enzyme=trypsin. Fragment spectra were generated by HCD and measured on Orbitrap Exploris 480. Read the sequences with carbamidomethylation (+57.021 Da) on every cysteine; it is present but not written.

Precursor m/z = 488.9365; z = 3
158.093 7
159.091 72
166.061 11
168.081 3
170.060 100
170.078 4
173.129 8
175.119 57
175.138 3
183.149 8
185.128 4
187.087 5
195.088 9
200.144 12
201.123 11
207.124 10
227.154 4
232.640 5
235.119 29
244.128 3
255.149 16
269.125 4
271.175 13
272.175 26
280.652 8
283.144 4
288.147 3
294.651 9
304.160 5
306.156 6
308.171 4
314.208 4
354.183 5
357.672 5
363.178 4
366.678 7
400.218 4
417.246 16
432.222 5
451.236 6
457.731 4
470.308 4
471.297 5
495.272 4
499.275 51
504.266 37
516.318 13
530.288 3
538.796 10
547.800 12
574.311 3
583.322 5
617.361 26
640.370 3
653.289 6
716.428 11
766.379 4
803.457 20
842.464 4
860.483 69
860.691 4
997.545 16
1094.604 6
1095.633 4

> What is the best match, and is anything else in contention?
WLAPHGSVTVLER (high, 99%)

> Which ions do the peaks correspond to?
158.093,y1-NH3+
159.091,imm(W)
173.129,internal VT-CO
175.119,y1+
185.128,internal LA
195.088,internal HG
201.123,internal VT
207.124,internal PH-CO
235.119,internal PH
244.128,internal GSV
272.175,a2+
304.160,y2+
306.156,internal APH
314.208,internal TVL
363.178,internal APHG
400.218,y3-NH3+
417.246,y3+
499.275,y9++
516.318,y4+
538.796,y10-H2O++
547.800,y10++
574.311,y11-H2O++
583.322,y11++
617.361,y5+
716.428,y6+
803.457,y7+
842.464,y8-H2O+
860.483,y8+
997.545,y9+
1094.604,y10+

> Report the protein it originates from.
FAD dependent oxidoreductase (Rmet_5086, Q1LD31), residues 27 to 39.

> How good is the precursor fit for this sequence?
Calculated m/z 488.9368 implies an error of -0.6 ppm.